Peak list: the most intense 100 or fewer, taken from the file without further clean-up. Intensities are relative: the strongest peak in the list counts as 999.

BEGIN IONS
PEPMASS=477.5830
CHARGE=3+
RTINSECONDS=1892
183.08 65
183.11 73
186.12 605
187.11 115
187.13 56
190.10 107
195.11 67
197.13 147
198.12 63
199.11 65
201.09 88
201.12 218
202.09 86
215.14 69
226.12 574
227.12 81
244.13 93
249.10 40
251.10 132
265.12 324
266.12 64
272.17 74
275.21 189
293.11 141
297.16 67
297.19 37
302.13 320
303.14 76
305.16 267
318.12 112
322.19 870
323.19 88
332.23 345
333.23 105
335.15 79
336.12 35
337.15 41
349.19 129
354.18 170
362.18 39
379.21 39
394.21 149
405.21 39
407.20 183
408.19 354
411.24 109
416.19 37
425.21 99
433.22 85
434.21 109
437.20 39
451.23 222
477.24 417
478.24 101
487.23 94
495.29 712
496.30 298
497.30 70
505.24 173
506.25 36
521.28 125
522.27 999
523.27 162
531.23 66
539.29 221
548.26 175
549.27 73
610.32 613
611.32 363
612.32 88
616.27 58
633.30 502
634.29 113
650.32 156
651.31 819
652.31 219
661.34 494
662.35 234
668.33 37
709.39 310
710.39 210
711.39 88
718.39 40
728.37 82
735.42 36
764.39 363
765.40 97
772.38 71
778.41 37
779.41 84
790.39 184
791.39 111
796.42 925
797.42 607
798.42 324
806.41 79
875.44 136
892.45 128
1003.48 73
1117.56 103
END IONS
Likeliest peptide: QGKPQQLEAEFR
Estimated confidence: very high, 99%
Close rivals: none close
Modifications: none
Chemical formula: C62H99N19O20
Monoisotopic mass: 1429.7314 Da
Share of listed intensity explained: 35%
Protein match: EF-hand domain-containing protein (LMXM_08_1120, E9AMI2)
Position in protein: 47-58
Species: Leishmania mexicana
Observed mass: 1429.727 Da
What each peak is:
226.12: y3 2+
297.16: b3-NH3
305.16: y2-NH3
322.19: y2
323.19: y2 13C
354.18: int PQQ
394.21: b4-NH3
411.24: b4
433.22: y3-H2O
451.23: y3
505.24: y4-NH3
521.28: b5-H2O
522.27: y4
523.27: y4 13C
539.29: b5
633.30: y5-H2O
634.29: y5-NH3
651.31: y5
652.31: y5 13C
764.39: y6
765.40: y6 13C
892.45: y7
1003.48: y8-NH3
1117.56: y9

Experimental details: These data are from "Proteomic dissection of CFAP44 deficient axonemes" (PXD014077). Source organism: Leishmania mexicana MHOM/GT/2001/U1103. Experimental condition: strain: MHOM/GT/2001/U1103 Cas9 T7; material: flagellar skeletons (axonemes) of promastigotes; genotype: parental (Cas9 T7); extract: detergent- and salt-insoluble flagellar skeleton fraction. Peptides were produced with trypsin as the protease. MS instrument: Q Exactive | fragmentation: HCD.